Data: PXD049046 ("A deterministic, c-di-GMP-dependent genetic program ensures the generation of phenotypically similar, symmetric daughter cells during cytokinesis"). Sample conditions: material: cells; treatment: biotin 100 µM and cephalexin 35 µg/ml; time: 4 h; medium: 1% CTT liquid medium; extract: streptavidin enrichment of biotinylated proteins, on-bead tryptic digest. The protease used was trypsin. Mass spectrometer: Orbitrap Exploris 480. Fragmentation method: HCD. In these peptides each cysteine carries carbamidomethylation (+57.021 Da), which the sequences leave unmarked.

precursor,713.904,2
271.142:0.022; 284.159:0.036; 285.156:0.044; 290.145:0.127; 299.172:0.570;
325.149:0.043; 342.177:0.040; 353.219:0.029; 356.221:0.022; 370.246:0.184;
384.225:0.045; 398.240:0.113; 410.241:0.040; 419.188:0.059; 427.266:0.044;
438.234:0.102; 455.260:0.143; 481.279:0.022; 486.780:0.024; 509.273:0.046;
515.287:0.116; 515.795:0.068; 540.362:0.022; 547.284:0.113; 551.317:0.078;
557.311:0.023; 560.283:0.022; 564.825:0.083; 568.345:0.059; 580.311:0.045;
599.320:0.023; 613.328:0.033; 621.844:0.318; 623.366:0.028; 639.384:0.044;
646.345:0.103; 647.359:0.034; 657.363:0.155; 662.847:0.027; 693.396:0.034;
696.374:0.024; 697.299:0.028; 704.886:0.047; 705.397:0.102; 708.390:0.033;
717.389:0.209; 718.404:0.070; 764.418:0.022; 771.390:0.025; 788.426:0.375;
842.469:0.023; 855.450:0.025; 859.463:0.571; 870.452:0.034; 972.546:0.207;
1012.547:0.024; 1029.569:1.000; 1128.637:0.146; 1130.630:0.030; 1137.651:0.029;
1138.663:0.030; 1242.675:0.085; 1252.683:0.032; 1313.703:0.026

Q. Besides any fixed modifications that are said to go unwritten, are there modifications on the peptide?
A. No modifications to list.

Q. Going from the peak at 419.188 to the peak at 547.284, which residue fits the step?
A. The distance between the peaks is 128.096, which fits the residue mass of lysine (K), 128.095.

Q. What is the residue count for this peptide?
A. A total of 14 residues.

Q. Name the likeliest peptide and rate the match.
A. IANVGLAAAVKEDR (99%)

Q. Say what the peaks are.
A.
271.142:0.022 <int(NVG)>; 284.159:0.036 <unassigned>; 285.156:0.044 <int(ANV)>; 290.145:0.127 <y2>; 299.172:0.570 <b3>;
325.149:0.043 <unassigned>; 342.177:0.040 <int(ANVG)>; 353.219:0.029 <unassigned>; 356.221:0.022 <unassigned>; 370.246:0.184 <a4>;
384.225:0.045 <int(NVGL)>; 398.240:0.113 <b4>; 410.241:0.040 <unassigned>; 419.188:0.059 <y3>; 427.266:0.044 <a5>;
438.234:0.102 <b5-NH3>; 455.260:0.143 <b5>; 481.279:0.022 <unassigned>; 486.780:0.024 <y9(2+)>; 509.273:0.046 <unassigned>;
515.287:0.116 <y10(2+)>; 515.795:0.068 <unassigned>; 540.362:0.022 <unassigned>; 547.284:0.113 <y4>; 551.317:0.078 <b6-NH3>;
557.311:0.023 <unassigned>; 560.283:0.022 <unassigned>; 564.825:0.083 <y11(2+)>; 568.345:0.059 <b6>; 580.311:0.045 <unassigned>;
599.320:0.023 <unassigned>; 613.328:0.033 <y12-NH3(2+)>; 621.844:0.318 <y12(2+)>; 623.366:0.028 <unassigned>; 639.384:0.044 <b7>;
646.345:0.103 <y5>; 647.359:0.034 <unassigned>; 657.363:0.155 <y13(2+)>; 662.847:0.027 <unassigned>; 693.396:0.034 <b8-NH3>;
696.374:0.024 <unassigned>; 697.299:0.028 <unassigned>; 704.886:0.047 <unassigned>; 705.397:0.102 <prec-NH3(2+)>; 708.390:0.033 <unassigned>;
717.389:0.209 <y6>; 718.404:0.070 <unassigned>; 764.418:0.022 <unassigned>; 771.390:0.025 <unassigned>; 788.426:0.375 <y7>;
842.469:0.023 <unassigned>; 855.450:0.025 <unassigned>; 859.463:0.571 <y8>; 870.452:0.034 <unassigned>; 972.546:0.207 <y9>;
1012.547:0.024 <y10-NH3>; 1029.569:1.000 <y10>; 1128.637:0.146 <y11>; 1130.630:0.030 <unassigned>; 1137.651:0.029 <unassigned>;
1138.663:0.030 <unassigned>; 1242.675:0.085 <y12>; 1252.683:0.032 <b13>; 1313.703:0.026 <unassigned>

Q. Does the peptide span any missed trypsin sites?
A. 1 (after K11).